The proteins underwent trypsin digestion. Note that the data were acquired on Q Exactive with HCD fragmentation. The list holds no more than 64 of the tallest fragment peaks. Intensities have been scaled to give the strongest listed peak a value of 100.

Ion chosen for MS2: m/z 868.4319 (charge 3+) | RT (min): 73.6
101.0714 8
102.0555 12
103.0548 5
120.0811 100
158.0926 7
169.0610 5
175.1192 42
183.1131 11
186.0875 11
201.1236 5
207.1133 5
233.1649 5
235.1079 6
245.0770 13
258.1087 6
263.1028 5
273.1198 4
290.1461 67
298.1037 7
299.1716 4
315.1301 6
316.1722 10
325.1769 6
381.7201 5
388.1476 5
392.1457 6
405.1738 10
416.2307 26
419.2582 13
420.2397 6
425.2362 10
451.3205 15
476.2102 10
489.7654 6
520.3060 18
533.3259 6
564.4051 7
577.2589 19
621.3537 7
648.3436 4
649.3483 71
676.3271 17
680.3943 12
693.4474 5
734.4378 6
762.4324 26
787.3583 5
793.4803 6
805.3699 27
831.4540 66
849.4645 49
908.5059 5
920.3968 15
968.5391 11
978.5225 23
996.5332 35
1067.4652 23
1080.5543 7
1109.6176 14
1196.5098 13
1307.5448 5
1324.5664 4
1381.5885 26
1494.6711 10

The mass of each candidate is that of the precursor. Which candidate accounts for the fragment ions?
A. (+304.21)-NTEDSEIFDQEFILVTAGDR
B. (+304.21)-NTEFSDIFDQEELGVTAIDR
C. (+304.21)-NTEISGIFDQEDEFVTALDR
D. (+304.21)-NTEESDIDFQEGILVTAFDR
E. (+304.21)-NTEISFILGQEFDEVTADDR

Choice E, (+304.21)-NTEISFILGQEFDEVTADDR. In terms of matched b and y ions, the counts are 5 for A, 5 for B, 7 for C, 5 for D and 20 for E.

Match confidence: 99%
Ions assigned: imm. F = 120.0811; b3 = 649.3483; y2 = 290.1461; b5-H2O = 831.4540; b5 = 849.4645; y1 = 175.1192; b6 = 996.5332; y7 = 805.3699; y12 = 1381.5885; b4 = 762.4324; y9 = 1067.4652; b6-H2O = 978.5225; y5 = 577.2589; b2 = 520.3060; y6 = 676.3271; y8 = 920.3968; b7 = 1109.6176; y10 = 1196.5098; b1 = 419.2582; DE internal = 245.0770; imm. E = 102.0555; IS-H2O internal = 183.1131; a6 = 968.5391; GQ internal = 186.0875; y3 = 405.1738; y4 = 476.2102; y13 = 1494.6711; imm. Q = 101.0714; a3 = 621.3537; y1-NH3 = 158.0926; QE internal = 258.1087; GQE internal = 315.1301; SF internal = 235.1079; a4 = 734.4378; EFD internal = 392.1457; FD internal = 263.1028; y7-H2O = 787.3583; y3-NH3 = 388.1476; IS internal = 201.1236; y11-NH3 = 1307.5448; SF-CO internal = 207.1133; LGQ internal = 299.1716; y2-NH3 = 273.1198; y11 = 1324.5664